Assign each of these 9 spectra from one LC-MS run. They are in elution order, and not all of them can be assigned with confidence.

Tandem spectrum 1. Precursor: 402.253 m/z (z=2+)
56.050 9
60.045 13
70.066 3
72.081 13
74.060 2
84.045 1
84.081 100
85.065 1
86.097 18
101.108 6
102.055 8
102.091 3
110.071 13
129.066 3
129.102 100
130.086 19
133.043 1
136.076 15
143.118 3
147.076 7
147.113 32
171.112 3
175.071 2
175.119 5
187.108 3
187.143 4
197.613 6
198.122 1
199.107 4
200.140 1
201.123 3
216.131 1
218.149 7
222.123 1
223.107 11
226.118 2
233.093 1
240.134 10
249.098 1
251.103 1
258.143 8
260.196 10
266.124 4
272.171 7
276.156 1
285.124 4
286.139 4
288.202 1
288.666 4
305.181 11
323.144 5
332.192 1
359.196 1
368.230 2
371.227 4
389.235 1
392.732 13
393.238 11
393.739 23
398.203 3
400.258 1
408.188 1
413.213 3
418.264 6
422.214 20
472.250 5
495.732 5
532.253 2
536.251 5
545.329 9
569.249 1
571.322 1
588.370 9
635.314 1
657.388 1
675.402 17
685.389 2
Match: KSGIISAK (95%)
Peak assignments:
129.102: y1-H2O
84.081: imm(K-NH3)
147.113: y1
393.739: p-NH3(2+)
130.086: y1-NH3
86.097: imm(L/I)
675.402: y7
60.045: imm(S)
305.181: y3
240.134: int SGI-H2O
588.370: y6
258.143: int SGI
218.149: y2
101.108: a1
418.264: y4
371.227: int SGII
199.107: b2-NH3
201.123: y2-NH3
368.230: b4-H2O
657.388: b7
200.140: y2-H2O
216.131: b2
198.122: b2-H2O
400.258: y4-H2O

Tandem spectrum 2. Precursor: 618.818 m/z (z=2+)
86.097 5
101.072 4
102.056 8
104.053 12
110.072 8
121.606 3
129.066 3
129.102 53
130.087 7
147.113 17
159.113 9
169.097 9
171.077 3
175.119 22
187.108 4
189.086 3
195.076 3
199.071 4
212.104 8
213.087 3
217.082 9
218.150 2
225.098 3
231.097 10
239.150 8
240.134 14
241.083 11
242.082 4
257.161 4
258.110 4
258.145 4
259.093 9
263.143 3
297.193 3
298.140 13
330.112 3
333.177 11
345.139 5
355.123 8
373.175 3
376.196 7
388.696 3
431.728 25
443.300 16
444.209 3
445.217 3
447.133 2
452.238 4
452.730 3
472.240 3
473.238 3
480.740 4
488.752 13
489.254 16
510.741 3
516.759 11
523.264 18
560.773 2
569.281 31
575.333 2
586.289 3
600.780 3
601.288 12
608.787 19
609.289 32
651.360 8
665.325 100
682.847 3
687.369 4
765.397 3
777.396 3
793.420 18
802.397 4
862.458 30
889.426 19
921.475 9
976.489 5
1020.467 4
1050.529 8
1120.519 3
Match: VSEQKPYTER (85%)
Peak assignments:
665.325: y5
569.281: y9(2+)
175.119: y1
793.420: y6
298.140: b3-H2O
516.759: y8-H2O(2+)
921.475: y7
159.113: a2
169.097: b2-H2O
1050.529: y8
102.056: imm(E)
345.139: int SEQ
101.072: imm(Q)
187.108: b2
452.238: y7-H2O(2+)
452.730: y7-NH3(2+)
473.238: int SEQK
1120.519: y9-NH3
444.209: b4
388.696: y6-NH3(2+)
560.773: y9-NH3(2+)
Apparently also in the isolation window: EENPNKFNSR, 2+, precursor 617.79. Ions: b2 259.093, y3 376.196, y4 523.264, y5 651.360, y6 765.397, y7 862.458

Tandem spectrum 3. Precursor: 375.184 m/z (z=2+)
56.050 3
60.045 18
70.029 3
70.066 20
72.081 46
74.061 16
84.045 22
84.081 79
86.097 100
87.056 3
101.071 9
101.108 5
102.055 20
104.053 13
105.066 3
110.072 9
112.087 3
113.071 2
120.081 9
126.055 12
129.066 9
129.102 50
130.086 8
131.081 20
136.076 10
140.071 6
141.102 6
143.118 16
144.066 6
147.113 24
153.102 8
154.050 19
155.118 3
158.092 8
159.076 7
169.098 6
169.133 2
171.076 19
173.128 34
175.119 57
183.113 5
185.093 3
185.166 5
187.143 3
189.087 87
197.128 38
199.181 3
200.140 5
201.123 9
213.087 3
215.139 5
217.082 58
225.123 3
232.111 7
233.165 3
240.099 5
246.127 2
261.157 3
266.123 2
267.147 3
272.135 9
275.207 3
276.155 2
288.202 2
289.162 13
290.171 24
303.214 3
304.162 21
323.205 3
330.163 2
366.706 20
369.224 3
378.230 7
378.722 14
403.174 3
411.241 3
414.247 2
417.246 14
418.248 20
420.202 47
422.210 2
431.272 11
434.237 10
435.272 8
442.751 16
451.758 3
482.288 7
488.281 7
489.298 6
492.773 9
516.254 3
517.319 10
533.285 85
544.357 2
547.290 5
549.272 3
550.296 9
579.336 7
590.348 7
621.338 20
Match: unidentified

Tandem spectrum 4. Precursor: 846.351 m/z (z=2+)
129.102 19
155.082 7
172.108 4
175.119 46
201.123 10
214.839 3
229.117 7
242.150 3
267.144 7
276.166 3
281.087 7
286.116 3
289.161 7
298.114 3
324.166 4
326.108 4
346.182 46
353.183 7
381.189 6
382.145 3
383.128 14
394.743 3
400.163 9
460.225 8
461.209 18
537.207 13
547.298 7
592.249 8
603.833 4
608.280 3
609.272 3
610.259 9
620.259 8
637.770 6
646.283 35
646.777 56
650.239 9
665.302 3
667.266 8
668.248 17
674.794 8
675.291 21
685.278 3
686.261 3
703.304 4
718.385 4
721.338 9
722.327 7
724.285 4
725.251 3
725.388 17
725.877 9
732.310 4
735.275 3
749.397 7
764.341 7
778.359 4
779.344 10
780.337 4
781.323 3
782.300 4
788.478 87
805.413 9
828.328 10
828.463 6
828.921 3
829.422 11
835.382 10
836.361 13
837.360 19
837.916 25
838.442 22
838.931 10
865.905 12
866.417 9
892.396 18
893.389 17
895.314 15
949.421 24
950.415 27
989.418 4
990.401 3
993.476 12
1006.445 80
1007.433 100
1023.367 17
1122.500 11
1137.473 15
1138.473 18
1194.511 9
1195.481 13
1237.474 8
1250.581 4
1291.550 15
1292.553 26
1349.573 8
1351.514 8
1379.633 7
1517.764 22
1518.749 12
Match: not identified

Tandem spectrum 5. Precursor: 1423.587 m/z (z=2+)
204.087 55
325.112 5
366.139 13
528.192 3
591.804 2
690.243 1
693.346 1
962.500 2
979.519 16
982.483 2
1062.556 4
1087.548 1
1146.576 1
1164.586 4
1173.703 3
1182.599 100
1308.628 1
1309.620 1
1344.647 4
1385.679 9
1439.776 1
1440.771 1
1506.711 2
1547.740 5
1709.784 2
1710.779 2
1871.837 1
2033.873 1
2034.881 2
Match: not identified

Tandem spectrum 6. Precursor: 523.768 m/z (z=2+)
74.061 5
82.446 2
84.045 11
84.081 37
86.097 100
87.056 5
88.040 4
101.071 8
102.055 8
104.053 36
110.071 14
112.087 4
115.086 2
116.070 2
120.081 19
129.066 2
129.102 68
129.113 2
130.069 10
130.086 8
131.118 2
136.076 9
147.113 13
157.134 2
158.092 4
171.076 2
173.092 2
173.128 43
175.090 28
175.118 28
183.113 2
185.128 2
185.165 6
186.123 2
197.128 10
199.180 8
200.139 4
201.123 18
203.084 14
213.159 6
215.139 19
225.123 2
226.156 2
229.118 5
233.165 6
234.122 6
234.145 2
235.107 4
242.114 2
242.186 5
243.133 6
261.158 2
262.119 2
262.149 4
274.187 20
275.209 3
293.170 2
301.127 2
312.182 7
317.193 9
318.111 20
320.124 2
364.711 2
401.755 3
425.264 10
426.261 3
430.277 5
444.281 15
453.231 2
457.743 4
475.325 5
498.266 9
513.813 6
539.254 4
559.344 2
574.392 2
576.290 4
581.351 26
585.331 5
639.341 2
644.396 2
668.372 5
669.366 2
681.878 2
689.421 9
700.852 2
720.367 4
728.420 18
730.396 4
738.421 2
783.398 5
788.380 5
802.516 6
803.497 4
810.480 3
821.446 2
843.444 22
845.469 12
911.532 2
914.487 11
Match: no reliable match

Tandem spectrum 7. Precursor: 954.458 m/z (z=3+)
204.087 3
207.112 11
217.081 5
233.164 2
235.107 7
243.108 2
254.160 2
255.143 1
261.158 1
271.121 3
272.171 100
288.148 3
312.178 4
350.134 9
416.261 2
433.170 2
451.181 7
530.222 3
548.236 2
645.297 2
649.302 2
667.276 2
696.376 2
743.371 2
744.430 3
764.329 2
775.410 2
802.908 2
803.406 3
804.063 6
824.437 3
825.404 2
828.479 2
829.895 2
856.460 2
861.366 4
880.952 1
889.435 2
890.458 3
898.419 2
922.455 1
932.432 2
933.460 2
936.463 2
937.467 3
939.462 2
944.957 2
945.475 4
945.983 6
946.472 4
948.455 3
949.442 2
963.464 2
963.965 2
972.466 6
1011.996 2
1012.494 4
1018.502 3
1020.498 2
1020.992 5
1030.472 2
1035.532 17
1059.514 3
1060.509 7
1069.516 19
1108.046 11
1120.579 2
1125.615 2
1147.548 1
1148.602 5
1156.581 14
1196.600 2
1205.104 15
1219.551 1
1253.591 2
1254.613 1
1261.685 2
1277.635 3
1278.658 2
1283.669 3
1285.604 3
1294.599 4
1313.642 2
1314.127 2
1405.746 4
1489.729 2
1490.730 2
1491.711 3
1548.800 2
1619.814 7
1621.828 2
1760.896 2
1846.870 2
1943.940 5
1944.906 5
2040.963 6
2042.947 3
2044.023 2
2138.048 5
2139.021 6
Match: unidentified
Seems to contain ions of: SFDTPPPPMEPDHKYYETIVKDPR, 3+, precursor 953.80. Ions: b2 235.107, y2 272.171, b3 350.134, b4 451.181, b5 548.236, y10 1283.669, y14 1760.896

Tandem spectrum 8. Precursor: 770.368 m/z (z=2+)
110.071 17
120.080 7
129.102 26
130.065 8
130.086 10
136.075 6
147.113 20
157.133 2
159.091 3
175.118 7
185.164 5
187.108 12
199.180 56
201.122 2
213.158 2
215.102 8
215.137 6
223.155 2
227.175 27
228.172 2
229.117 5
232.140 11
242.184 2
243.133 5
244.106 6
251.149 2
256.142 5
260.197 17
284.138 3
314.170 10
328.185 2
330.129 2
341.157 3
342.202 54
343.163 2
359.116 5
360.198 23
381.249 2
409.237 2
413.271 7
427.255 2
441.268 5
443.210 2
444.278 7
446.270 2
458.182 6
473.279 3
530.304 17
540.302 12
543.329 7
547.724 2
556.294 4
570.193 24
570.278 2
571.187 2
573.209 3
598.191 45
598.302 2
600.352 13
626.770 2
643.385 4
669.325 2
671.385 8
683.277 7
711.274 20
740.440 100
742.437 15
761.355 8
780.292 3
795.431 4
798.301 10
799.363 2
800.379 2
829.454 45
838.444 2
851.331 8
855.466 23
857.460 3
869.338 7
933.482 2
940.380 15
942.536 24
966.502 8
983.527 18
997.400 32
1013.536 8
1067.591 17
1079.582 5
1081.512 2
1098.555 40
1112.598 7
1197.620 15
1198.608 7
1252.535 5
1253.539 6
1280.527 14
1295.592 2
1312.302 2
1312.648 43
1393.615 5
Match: no reliable match
Seems to contain ions of: IIDVDQDPLGIQGR, 2+, precursor 769.91. Ions: y1 175.118, b2 227.175, y2 232.140, b3 342.202, y3 360.198, b4 441.268, y5 530.304, b5 556.294, y6 643.385, y7 740.440, y8 855.466, y9 983.527, y10 1098.555, y11 1197.620, y12 1312.648

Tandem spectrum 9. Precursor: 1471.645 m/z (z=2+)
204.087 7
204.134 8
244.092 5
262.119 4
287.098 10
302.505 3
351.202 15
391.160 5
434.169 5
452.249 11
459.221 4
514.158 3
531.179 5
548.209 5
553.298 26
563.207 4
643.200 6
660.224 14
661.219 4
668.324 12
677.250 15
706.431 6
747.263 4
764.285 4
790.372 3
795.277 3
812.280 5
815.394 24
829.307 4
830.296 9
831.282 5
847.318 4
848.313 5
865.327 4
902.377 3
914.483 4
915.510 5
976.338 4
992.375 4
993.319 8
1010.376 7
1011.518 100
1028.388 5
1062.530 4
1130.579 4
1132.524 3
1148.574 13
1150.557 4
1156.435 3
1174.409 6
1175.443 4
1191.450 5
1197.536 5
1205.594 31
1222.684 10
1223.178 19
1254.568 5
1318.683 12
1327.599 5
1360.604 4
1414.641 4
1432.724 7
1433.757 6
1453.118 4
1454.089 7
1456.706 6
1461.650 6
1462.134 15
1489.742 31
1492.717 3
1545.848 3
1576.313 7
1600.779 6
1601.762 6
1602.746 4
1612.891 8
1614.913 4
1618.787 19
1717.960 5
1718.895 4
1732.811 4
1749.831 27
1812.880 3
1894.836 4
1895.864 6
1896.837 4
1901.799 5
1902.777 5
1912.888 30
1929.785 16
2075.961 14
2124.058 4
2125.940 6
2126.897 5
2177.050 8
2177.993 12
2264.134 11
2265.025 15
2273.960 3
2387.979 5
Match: unidentified

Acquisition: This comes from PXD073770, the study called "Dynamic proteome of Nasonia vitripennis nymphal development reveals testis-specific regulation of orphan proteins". Organism: Nasonia vitripennis. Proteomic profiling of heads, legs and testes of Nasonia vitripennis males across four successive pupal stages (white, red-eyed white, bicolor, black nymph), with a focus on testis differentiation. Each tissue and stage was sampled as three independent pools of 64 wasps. The peptides result from digestion with trypsin. The peptides were measured on Q Exactive HF.